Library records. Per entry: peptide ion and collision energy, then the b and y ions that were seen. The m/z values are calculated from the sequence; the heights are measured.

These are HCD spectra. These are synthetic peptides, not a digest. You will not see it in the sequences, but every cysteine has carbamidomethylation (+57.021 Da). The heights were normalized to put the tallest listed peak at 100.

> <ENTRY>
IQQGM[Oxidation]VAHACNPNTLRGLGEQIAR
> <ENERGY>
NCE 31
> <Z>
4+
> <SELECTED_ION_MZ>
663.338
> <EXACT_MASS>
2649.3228
m/z	I	assignment
175.119	4	y1
242.150	40	b2
475.604	8	y13(3+)
607.354	3	y11(2+)
622.302	3	b17(3+)
636.327	35	y17(3+)
659.996	22	b18(3+)
660.006	22	y18(3+)
693.029	15	y19(3+)
712.902	31	y13(2+)
742.041	11	y20(3+)
761.048	100	y21(3+)
769.924	15	y14(2+)
803.734	87	y22(3+)
843.468	3	y8
846.420	12	y23(3+)
849.939	41	y15(2+)
885.457	77	y16(2+)
953.987	81	y17(2+)
989.491	59	b18(2+)
989.505	59	y18(2+)
1039.040	18	y19(2+)
$$$$

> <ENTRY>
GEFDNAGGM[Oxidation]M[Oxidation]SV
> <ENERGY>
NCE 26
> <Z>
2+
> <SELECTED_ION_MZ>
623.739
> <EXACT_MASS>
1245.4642
m/z	I	assignment
118.086	18	y1
187.071	75	b2
205.118	60	y2
334.140	39	b3
352.154	46	y3
449.167	35	b4
499.189	30	y4
556.211	26	y5
563.210	18	b5
613.232	100	y6
634.247	56	b6
684.269	73	y7
798.312	36	y8
895.325	28	b9
913.339	17	y9
1042.360	24	b10
1060.407	16	y10
1129.392	10	b11
$$$$

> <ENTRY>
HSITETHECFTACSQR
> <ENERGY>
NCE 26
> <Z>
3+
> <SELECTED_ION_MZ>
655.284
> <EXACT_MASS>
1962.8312
m/z	I	assignment
175.119	4	y1
225.098	32	b2
338.182	7	b3
390.210	8	y3
403.693	20	b7(2+)
468.215	32	b8(2+)
548.230	26	b9(2+)
550.240	19	y4
568.273	15	b5
579.737	2	y9(2+)
621.277	19	y5
621.764	15	b10(2+)
648.266	17	y10(2+)
669.320	10	b6
672.288	9	b11(2+)
698.790	51	y11(2+)
707.806	4	b12(2+)
722.325	26	y6
763.312	3	y12(2+)
787.822	2	b13(2+)
806.379	5	b7
813.835	28	y13(2+)
869.393	25	y7
870.377	73	y14(2+)
913.893	100	y15(2+)
935.422	5	b8
1029.424	36	y8
1158.467	19	y9
$$$$

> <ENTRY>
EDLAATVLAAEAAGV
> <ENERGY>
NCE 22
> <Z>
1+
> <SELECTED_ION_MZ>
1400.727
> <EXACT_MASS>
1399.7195
m/z	I	assignment
700.351	18	b7
701.383	12	y8
813.435	30	b8
884.472	41	b9
955.509	50	b10
1084.552	72	b11
1155.589	100	b12
1226.626	63	b13
1283.648	27	b14
$$$$

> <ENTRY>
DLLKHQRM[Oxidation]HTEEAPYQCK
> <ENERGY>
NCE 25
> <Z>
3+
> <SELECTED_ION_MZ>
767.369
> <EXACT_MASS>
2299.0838
m/z	I	assignment
147.113	5	y1
229.118	5	b2
307.143	13	y2
342.202	3	b3
588.309	4	b9(2+)
638.833	2	b10(2+)
695.318	6	y5
703.354	2	b11(2+)
766.355	4	y6
767.875	100	b12(2+)
803.394	9	b13(2+)
847.375	3	y13(2+)
915.904	7	y14(2+)
933.452	4	b15(2+)
979.952	4	y15(2+)
997.481	6	b16(2+)
1024.440	2	y8
$$$$

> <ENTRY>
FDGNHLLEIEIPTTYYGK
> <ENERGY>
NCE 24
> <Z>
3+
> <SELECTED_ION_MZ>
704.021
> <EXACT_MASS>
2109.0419
m/z	I	assignment
147.113	1	y1
204.134	1	y2
263.103	2	b2
367.198	3	y3
399.201	1	b7(2+)
415.208	56	y7(2+)
463.722	4	b8(2+)
471.750	7	y8(2+)
520.264	7	b9(2+)
530.261	2	y4
571.226	1	b5
584.785	29	b10(2+)
631.309	5	y5
641.327	5	b11(2+)
684.310	3	b6
732.356	6	y6
740.378	1	b13(2+)
797.394	4	b7
829.409	100	y7
924.481	1	y16(2+)
926.437	16	b8
942.493	9	y8
981.994	1	y17(2+)
982.475	1	b17(2+)
1039.521	10	b9
1071.536	5	y9
1168.563	43	b10
1184.620	1	y10
1281.647	13	b11
1313.662	1	y11
$$$$